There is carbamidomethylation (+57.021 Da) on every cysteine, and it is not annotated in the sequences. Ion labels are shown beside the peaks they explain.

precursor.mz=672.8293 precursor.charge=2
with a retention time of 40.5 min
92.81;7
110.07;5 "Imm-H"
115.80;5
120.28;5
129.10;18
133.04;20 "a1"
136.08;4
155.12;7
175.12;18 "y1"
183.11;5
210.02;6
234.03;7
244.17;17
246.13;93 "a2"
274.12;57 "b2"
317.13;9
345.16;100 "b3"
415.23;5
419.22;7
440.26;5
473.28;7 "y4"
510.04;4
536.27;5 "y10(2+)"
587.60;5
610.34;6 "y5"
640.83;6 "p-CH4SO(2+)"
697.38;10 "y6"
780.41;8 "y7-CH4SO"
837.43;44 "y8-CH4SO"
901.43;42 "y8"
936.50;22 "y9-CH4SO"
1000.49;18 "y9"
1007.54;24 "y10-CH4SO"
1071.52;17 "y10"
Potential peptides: {"CLAVGM(ox)SHNAIR": 0.99}
PTMs: oxidation on M6
Molecular formula: C54H93N19O17S2
Calculated mass: 1343.6438 Da
Mass error: +0.2 ppm
Share of listed intensity explained: 81%
Bonds covered: 7 of 11
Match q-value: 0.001
Order not fixed by the main ion series: C1-L2, G5-M6, N9-I11

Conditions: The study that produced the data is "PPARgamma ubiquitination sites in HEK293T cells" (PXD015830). Sample source (organism): Homo sapiens. Sample conditions: strain: HEK293T. Protease for the digest: trypsin. The instrument used was Q Exactive.